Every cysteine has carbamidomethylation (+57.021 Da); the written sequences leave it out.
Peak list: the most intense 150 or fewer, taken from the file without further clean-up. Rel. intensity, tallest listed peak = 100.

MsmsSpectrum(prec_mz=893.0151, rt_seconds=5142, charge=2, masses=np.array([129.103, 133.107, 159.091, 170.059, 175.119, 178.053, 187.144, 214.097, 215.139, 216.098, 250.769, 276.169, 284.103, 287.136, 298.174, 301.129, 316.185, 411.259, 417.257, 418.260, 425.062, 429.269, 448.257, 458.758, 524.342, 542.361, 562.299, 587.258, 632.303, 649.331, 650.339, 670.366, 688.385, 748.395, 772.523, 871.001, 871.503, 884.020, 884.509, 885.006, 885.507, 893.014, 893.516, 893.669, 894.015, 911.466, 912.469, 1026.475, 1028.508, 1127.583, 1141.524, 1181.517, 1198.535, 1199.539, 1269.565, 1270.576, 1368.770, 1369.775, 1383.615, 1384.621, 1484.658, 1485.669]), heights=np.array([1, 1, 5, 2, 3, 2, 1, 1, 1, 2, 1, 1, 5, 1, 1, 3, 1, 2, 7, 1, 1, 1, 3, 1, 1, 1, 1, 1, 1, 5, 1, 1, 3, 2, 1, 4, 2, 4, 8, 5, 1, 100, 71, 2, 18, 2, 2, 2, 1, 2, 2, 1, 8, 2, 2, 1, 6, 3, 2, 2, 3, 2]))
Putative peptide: TLTLIVVELDRDKNR (99%)
Monoisotopic mass: 1784.0156 Da
Mass error: +0.0 ppm
Cleavages seen: 8 of 14
Protein's organism: Bacillus atrophaeus
Observed mass: 1784.016 Da
Order taken from the database: T1-L2, V6-E8, L9-D10, R11-D12, K13-N14
Labelled peaks: 893.014 is parent²⁺; 893.516 is parent²⁺ 13C; 894.015 is parent²⁺ 13C2; 884.509 is parent-NH3²⁺; 417.257 is y3; 1368.770 is b12; 885.006 is parent-NH3²⁺ 13C; 884.020 is parent-H2O²⁺; 688.385 is y5; 175.119 is y1; 1369.775 is b12 13C; 1127.583 is y9-NH3; 411.259 is b4-H2O; 429.269 is b4; 215.139 is b2; 885.507 is parent-NH3²⁺ 13C2; 316.185 is b3; 542.361 is b5; 1028.508 is y8-NH3; 298.174 is b3-H2O; 418.260 is y3 13C; 524.342 is b5-H2O; 670.366 is y5-H2O; 458.758 is y7²⁺; 187.144 is a2
Probable co-eluting peptide: WNTNAGDDYVSNGPFK [z=2] - 301.129 is b2; 448.257 is y4; 562.299 is y5; 587.258 is b5; 649.331 is y6; 748.395 is y7; 911.466 is y8; 1198.535 is y11; 1269.565 is y12; 1383.615 is y13; 1484.658 is y14

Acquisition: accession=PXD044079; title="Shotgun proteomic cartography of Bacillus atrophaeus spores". Sample species: Bacillus atrophaeus ATCC 9372. Experimental condition: strain: ATCC 9372; material: spores; extract: SDS-PAGE single band, trypsin digest. The peptides result from digestion with trypsin. Data were collected on Q Exactive HF.